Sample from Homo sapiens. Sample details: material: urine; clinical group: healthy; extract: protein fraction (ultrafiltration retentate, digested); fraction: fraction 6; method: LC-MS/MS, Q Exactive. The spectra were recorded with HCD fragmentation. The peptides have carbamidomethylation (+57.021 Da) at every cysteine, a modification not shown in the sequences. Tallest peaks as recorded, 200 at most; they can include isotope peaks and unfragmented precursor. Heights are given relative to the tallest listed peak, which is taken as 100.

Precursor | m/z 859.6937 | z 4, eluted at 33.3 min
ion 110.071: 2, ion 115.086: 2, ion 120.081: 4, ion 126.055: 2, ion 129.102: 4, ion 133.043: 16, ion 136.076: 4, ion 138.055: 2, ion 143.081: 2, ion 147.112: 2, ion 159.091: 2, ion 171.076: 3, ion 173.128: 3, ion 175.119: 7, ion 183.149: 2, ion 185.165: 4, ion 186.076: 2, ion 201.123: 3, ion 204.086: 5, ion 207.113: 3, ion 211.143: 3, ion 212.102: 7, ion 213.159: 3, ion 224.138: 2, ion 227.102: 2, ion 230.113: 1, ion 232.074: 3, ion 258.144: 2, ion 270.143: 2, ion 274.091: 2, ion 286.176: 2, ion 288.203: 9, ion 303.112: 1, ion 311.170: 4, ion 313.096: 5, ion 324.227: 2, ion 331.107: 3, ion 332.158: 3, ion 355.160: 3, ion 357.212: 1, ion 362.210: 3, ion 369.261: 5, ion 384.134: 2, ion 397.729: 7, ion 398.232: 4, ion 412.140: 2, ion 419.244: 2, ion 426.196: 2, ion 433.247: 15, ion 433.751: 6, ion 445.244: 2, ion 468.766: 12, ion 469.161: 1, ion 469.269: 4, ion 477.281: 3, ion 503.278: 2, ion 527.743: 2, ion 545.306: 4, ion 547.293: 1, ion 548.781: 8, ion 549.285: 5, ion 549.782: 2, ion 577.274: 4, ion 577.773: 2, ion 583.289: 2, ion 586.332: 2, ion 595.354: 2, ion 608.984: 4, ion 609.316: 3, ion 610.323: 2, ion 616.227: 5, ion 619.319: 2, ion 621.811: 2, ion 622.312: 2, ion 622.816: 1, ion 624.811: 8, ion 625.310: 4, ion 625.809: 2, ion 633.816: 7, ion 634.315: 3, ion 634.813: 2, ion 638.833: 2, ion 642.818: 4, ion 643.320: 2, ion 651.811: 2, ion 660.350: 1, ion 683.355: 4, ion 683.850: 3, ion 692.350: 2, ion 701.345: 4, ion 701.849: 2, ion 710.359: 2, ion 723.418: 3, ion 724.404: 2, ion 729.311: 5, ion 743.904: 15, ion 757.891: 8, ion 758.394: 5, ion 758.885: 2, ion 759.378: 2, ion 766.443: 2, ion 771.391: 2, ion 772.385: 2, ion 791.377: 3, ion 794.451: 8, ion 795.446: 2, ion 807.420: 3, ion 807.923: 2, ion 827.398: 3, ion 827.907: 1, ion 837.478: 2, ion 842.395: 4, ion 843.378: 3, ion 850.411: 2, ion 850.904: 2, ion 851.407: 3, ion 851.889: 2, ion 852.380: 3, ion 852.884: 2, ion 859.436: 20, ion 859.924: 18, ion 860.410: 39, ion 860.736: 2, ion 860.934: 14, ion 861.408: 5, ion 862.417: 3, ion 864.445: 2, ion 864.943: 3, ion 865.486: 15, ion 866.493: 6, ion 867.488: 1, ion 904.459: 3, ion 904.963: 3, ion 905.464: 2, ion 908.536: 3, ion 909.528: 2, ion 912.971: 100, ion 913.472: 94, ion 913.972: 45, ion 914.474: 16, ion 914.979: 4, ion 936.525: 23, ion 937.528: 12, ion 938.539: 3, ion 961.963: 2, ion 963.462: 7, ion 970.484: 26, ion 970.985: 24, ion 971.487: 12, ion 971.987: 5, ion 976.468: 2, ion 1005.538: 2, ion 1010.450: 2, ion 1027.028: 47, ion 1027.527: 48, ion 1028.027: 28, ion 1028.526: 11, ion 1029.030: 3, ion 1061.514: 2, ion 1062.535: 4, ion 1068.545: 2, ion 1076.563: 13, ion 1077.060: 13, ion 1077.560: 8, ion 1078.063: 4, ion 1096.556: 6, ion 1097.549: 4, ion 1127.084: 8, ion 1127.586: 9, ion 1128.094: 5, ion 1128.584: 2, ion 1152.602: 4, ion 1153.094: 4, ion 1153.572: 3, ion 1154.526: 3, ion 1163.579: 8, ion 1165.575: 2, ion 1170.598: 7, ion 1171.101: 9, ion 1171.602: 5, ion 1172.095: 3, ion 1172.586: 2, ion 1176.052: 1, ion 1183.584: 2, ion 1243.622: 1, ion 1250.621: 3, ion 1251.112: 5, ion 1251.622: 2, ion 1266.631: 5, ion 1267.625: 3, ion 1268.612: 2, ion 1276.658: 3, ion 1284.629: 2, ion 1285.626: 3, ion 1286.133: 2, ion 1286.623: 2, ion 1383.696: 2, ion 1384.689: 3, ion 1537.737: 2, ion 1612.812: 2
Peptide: LVRPEQAAACSTVLDPNVLVTCNRPEQEIR
Est. probability: 0.99
Runners-up: none
PTMs: only the fixed ones
Chemical formula: C144H243N45O48S2
Protein match: Ephrin-B1 (EFNB1, P98172)
Residues: 80-109
Organism: Homo sapiens
Order not fixed by the main ion series: L1-V2, P4-E5, T21-R24, P25-E26, Q27-E28
Fragment annotation: 115.086 [int AA-CO], 133.043 [imm(C(cam))], 143.081 [int AA], 173.128 [int TV-CO], 175.119 [y1], 185.165 [a2], 201.123 [int TV], 212.102 [int PN], 213.159 [b2], 227.102 [int PE], 232.074 [int AC], 288.203 [y2], 303.112 [int AAC], 311.170 [int PNV], 355.160 [int PEQ], 362.210 [b6++], 369.261 [b3], 397.729 [b7++], 398.232 [b7++ 13C], 426.196 [int PEQA], 433.247 [b8++], 433.751 [b8++ 13C], 468.766 [b9++], 469.269 [b9++ 13C], 545.306 [y4], 548.781 [b10++], 549.285 [b10++ 13C], 549.782 [b10++ 13C2], 583.289 [b11-H2O++], 595.354 [b5], 608.984 [y15+++], 609.316 [y15+++ 13C], 633.816 [b12-H2O++], 634.315 [b12-H2O++ 13C], 634.813 [b12-H2O++ 13C2], 642.818 [b12++], 643.320 [b12++ 13C], 651.811 [y10++], 683.355 [b13-H2O++], 683.850 [b13-H2O++ 13C], 692.350 [b13++], 701.345 [y11++], 701.849 [y11++ 13C], 723.418 [b6], 757.891 [y12++], 758.394 [y12++ 13C], 771.391 [y6], 794.451 [b7], 807.420 [y13++], 807.923 [y13++ 13C], 864.445 [y14++], 864.943 [y14++ 13C], 865.486 [b8], 866.493 [b8 13C], 867.488 [b8 13C2], 904.459 [y15-NH3++], 904.963 [y15-NH3++ 13C], 905.464 [y15-NH3++ 13C2], 908.536 [a9], 912.971 [y15++], 913.472 [y15++ 13C], 913.972 [y15++ 13C2], 914.474 [y15++ 13C3], 936.525 [b9], 937.528 [b9 13C], 938.539 [b9 13C2], 961.963 [y16-NH3++], 970.484 [y16++], 970.985 [y16++ 13C], 971.487 [y16++ 13C2], 971.987 [y16++ 13C3], 1027.028 [y17++], 1027.527 [y17++ 13C], 1028.027 [y17++ 13C2], 1028.526 [y17++ 13C3], 1076.563 [y18++], 1077.060 [y18++ 13C], 1077.560 [y18++ 13C2], 1078.063 [y18++ 13C3], 1096.556 [b10], 1097.549 [b10 13C], 1127.084 [y19++], 1127.586 [y19++ 13C], 1128.094 [y19++ 13C2], 1165.575 [b11-H2O], 1170.598 [y20++], 1171.101 [y20++ 13C], 1171.602 [y20++ 13C2], 1172.095 [y20++ 13C3], 1183.584 [b11], 1250.621 [y21++], 1251.112 [y21++ 13C], 1251.622 [y21++ 13C2], 1266.631 [b12-H2O], 1267.625 [b12-H2O 13C], 1284.629 [b12], 1285.626 [b12 13C], 1286.623 [b12 13C2], 1383.696 [b13], 1384.689 [b13 13C]